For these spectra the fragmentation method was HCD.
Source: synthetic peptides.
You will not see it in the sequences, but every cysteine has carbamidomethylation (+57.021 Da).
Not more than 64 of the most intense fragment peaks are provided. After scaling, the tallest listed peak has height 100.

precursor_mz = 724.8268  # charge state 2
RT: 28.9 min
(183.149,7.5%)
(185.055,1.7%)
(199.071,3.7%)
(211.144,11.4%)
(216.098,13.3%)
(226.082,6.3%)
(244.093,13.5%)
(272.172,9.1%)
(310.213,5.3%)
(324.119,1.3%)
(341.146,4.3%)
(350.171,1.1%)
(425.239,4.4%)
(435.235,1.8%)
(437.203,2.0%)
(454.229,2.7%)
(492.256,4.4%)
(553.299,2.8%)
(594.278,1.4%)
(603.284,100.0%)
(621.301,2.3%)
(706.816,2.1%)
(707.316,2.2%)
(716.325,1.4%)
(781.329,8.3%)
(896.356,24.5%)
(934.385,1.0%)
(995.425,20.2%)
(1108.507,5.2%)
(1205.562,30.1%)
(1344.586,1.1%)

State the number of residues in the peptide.
12 residues.

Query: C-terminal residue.
The residue is arginine (R).

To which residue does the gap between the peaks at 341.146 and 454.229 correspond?
The peaks are 113.083 apart, matching leucine or isoleucine (L/I) with residue mass 113.084.

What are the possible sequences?
NEPLVDCEGYPR - firm

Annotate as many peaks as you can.
183.149 [int(PL-CO)], 211.144 [int(PL)], 216.098 [a2], 226.082 [b2-H2O], 244.093 [b2], 272.172 [y2], 310.213 [int(PLV)], 324.119 [b3-NH3], 341.146 [b3], 425.239 [int(PLVD)], 435.235 [y3], 437.203 [b4-NH3], 454.229 [b4], 492.256 [y4], 553.299 [b5], 594.278 [y10-H2O^2], 603.284 [y10^2], 621.301 [y5], 781.329 [y6], 896.356 [y7], 995.425 [y8], 1108.507 [y9], 1205.562 [y10]

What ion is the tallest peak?
For m/z 603.284, the assignment is y10^2: the last 10 residues (PLVDCEGYPR), charge 2+.

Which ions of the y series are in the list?
y2, y3, y4, y5, y6, y7, y8, y9 and y10.